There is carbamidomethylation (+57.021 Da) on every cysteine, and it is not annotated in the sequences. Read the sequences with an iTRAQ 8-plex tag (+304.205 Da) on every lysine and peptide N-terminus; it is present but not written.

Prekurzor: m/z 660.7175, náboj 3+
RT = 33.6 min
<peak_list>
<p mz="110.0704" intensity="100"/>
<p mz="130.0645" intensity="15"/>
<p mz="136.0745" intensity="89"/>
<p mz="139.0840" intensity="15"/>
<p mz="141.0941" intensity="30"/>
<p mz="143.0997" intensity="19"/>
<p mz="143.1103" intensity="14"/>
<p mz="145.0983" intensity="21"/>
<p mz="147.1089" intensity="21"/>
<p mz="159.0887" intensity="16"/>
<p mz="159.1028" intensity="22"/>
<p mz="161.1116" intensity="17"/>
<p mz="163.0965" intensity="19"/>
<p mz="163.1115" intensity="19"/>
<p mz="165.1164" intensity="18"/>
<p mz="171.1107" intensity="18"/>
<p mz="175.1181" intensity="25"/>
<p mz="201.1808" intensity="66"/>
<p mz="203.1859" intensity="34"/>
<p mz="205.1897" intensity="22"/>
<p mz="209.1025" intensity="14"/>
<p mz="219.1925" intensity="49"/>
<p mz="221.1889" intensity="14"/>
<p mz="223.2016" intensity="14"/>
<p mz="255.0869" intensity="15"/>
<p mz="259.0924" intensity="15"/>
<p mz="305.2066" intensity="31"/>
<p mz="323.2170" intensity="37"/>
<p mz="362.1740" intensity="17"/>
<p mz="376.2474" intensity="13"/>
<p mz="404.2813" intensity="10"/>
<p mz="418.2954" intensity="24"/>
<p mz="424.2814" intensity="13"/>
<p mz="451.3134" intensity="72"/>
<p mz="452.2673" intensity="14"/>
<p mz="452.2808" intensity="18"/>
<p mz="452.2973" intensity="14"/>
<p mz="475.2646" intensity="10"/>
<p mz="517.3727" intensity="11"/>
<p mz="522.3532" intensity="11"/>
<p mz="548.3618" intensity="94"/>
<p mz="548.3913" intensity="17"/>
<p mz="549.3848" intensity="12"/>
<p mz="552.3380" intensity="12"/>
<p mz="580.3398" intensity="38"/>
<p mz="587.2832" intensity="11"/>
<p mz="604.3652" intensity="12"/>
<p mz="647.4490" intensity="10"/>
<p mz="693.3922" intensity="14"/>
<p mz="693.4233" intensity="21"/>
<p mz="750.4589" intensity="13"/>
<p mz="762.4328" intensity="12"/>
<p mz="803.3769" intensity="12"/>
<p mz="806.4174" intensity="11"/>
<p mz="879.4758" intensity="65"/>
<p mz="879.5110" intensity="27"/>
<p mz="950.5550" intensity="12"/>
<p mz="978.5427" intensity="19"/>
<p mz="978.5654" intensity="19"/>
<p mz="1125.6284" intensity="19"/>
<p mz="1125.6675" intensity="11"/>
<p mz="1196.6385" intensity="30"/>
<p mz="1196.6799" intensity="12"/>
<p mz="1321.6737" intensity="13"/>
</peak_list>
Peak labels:
| m/z | ion |
|---|---|
| 110.0704 | Imm-H |
| 424.2814 | a(1) |
| 451.3134 | y(1) |
| 452.2808 | b(1) |
| 548.3618 | y(2) |
| 552.3380 | a(2) |
| 580.3398 | b(2) |
| 647.4490 | y(3) |
| 693.4233 | b(3) |
| 750.4589 | b(4) |
| 879.4758 | b(5) |
| 950.5550 | a(6) |
| 978.5654 | b(6) |
| 1125.6284 | b(7) |
| 1196.6799 | b(8) |
Likeliest peptide: FQIGEVFAHVPK, firm
Mods: only the fixed ones | Molecular formula: C80[13C]14H146N22[15N]2O22 | Calculated mass: 1979.1454 Da | Mass error: -7.4 ppm | Share of listed intensity explained: 34% | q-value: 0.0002 | Observed mass: 1979.131 Da

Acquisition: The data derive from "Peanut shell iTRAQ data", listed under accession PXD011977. organism=Arachis hypogaea. Recorded for this sample: run type: fraction series; material: shell; extract: high-pH reversed-phase peptide fraction; itraq channels: mixed treatment conditions. The digest was prepared with trypsin. Data acquired on TripleTOF 5600.